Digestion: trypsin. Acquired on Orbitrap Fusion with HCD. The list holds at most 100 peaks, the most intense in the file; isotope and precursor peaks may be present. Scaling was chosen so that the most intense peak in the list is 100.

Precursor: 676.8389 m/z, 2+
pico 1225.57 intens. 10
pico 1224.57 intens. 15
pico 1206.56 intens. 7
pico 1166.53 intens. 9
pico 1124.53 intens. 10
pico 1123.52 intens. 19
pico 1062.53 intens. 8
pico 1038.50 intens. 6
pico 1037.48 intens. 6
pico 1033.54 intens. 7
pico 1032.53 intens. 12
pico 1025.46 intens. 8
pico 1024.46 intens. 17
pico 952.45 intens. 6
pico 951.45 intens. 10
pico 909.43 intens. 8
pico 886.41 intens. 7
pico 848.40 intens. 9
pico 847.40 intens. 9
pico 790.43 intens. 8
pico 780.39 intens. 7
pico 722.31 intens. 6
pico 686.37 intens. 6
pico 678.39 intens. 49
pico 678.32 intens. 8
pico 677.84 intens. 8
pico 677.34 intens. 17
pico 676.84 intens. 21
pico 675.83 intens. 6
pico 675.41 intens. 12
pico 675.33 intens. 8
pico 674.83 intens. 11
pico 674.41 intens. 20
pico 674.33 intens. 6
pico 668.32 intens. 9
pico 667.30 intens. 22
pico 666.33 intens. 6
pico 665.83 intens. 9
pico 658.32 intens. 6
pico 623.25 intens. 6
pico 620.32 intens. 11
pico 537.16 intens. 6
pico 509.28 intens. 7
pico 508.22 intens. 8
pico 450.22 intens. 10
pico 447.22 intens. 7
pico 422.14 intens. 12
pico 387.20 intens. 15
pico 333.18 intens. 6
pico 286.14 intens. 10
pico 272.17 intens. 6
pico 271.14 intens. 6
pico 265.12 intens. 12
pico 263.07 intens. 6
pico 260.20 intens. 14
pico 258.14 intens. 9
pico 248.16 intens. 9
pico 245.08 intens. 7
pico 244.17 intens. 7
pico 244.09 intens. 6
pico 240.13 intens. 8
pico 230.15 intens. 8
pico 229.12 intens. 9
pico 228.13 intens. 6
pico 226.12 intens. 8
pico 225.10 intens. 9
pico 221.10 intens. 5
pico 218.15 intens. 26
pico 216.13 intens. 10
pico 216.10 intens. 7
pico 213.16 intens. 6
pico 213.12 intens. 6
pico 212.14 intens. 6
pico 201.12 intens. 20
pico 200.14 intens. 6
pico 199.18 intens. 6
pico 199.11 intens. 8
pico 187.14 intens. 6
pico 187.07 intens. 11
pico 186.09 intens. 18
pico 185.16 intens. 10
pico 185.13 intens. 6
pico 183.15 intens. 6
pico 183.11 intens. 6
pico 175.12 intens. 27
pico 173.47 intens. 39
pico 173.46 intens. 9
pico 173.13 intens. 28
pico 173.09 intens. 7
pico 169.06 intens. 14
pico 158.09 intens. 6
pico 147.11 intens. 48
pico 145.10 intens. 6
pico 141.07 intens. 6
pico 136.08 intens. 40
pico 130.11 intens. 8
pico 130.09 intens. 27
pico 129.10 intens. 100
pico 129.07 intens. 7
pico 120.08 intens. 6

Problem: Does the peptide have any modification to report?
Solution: Yes. Reportable: deamidation on N4.

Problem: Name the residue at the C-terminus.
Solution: Lysine [K].

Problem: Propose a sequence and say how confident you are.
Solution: KTVN[+0.9840]EIGYNDAK 0.99

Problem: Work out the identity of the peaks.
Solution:
- 147.11: y1+
- 218.15: y2+
- 333.18: y3+
- 447.22: y4+
- 667.30: y6+
- 780.39: y7+
- 909.43: y8+
- 1024.46: y9+
- 1123.52: y10+
- 1224.57: y11+
- 230.15: b2+
- 686.37: b6+
- 1206.56: b11+
- 129.10: y1-H2O+
- 130.09: y1-NH3+
- 200.14: y2-H2O+
- 201.12: y2-NH3+
- 212.14: b2-H2O+
- 213.12: b2-NH3+
- 676.84: precursor++
- 136.08: immonium Y
- 130.11: y1-H2O+ 13C
- 677.34: precursor++ 13C
- 677.84: precursor++ 13C2
- 1025.46: y9+ 13C
- 1124.53: y10+ 13C
- 1225.57: y11+ 13C

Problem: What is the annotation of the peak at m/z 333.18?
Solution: The ion y3+ accounts for m/z 333.18: the last 3 residues (DAK), charge 1+.

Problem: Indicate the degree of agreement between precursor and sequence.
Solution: Compared with the calculated m/z (676.8383), the error amounts to +1.0 ppm.